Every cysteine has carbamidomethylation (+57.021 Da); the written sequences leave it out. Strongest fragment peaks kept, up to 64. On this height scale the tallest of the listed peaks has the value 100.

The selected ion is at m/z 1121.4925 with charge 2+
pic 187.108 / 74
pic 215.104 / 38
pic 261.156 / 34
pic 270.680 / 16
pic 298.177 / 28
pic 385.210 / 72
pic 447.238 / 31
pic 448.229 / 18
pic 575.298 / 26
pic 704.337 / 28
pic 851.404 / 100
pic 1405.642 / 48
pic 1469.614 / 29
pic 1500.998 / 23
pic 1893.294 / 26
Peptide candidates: {"DVLGMEQGEM(ox)ADVFEQWNK": "likely", "DVLGM(ox)EQGEMADVFEQWNK": "long shot"}
Same sequence; the site is what is uncertain.
Protein match: phosphogluconate dehydrogenase (NADP(+)-dependent, decarboxylating) (L7QVN5)
Protein positions: 11-29
Species: Trichoplusia ni
Precursor neutral mass: 2240.970 Da
Peak annotations (first sequence):
| m/z | ion |
|---|---|
| 261.16 | y2 |
| 447.24 | y3 |
| 575.30 | y4 |
| 704.34 | y5 |
| 851.40 | y6 |
| 215.10 | b2 |
| 385.21 | b4 |
| 1405.64 | y12-CH4SO |
| 187.11 | a2 |

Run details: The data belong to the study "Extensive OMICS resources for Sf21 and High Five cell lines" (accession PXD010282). Organisms in this study: Spodoptera frugiperda and Trichoplusia ni. Experimental condition: strain: High Five; material: cells; extract: tryptic peptides, high pH reversed-phase prefractionated; method: MaxQuant Andromeda peak list, HCD FTMS. Digestion protease: trypsin. These are deconvoluted peaks, so an ion of higher charge, the precursor included, can appear at its 1+ m/z.